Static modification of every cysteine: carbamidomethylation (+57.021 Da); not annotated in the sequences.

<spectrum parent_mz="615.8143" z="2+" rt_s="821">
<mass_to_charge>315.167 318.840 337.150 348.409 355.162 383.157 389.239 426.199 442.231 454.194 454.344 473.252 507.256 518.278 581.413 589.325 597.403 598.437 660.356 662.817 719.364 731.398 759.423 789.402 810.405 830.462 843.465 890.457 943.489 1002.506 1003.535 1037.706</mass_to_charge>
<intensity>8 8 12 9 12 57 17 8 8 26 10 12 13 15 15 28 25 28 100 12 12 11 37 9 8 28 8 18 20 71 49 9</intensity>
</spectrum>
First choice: EVGDAVAAELEK, near certain, 99%
PTMs: none
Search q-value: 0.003
Order taken from the database: E1-V2, L10-K12
Ion assignments: 389.239: y3, 518.278: y4, 589.325: y5, 660.356: y6, 759.423: y7, 830.462: y8, 473.252: y9^2+, 1002.506: y10, 383.157: b4-H2O, 454.194: b5-H2O

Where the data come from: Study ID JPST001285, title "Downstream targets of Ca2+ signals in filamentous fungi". Conditions of this sample: organism: Aspergillus nidulans. The digestion used trypsin. Instrument and fragmentation method: Q Exactive, HCD.